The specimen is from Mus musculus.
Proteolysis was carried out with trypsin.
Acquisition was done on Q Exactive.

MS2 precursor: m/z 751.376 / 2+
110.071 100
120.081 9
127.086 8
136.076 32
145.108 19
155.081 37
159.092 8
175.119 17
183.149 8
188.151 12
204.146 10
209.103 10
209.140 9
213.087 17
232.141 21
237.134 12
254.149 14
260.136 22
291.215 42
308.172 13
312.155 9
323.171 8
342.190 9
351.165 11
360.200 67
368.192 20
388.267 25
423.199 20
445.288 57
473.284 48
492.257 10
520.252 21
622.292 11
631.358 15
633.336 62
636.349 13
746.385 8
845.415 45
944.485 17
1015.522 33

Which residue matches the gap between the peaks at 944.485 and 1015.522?
A difference of 71.037 is observed; it matches alanine (A), residue mass 71.037.

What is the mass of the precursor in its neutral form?
1500.737 Da [(m/z − 1.00728) × 2].

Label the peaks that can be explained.
260.136: b1 +(+144.10)-D, 423.199: b2 +Y, 520.252: b3 +P, 633.336: b4 +L, 845.415: b6 +PD, 944.485: b7 +V, 1015.522: b8 +A, 232.141: a1, 492.257: a3, 209.103: int(AH), 209.140: int(HV-CO), 213.087: int(PD), 237.134: int(HV), 308.172: int(VAH), 312.155: int(PDV), 110.071: H immonium, 136.076: Y immonium, 145.108: intact tag

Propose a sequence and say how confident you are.
(+144.10)-DYPLPDVAHVTM - high, 99%

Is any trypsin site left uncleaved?
Count: 0.

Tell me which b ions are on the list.
b1, b2, b3, b4, b6, b7 and b8.